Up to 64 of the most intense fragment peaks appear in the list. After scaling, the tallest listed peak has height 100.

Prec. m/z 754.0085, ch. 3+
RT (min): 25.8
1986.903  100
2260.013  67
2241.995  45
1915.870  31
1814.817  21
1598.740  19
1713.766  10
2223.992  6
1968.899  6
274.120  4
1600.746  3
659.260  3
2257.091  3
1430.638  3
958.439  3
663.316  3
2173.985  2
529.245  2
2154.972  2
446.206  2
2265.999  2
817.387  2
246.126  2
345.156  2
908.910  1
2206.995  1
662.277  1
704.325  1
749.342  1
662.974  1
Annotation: a(2) (246.126) | b(2) (274.120) | b(3) (345.156) | b(4) (446.206) | b(5)-H2O (529.245) | b(6) (662.277) | y(18) 3+ (662.974) | y(6) (817.387) | y(17) 2+ (958.439) | y(12) (1430.638) | y(14) (1598.740) | y(15) (1713.766) | y(16) (1814.817) | y(17) (1915.870) | y(18)-H2O (1968.899) | y(18) (1986.903) | y(19)-H2O (2154.972) | precursor (2260.013)
Interpretation: SWATTDPAFHGGTNPEWTER, very likely
Mods: none
Elemental formula: C100H138N28O33
Calculated mass: 2258.9981 Da
Intensity explained: 79%
Cleavages seen: 7 of 19
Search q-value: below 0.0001
Measured neutral mass: 2259.004 Da

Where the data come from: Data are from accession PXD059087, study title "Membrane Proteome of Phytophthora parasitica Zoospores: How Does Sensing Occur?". The biological source of the sample is Phytophthora nicotianae. Sample conditions: material: zoospore flagella membrane fraction; time: zoospore stage; medium: V8 liquid medium, then 2% water agar for 7 days, zoospores released in water; extract: membrane-enriched (Mem-PER), SDS-PAGE gel band in-gel tryptic digest. The proteins were cleaved with trypsin. Instrument for these spectra: timsTOF Pro.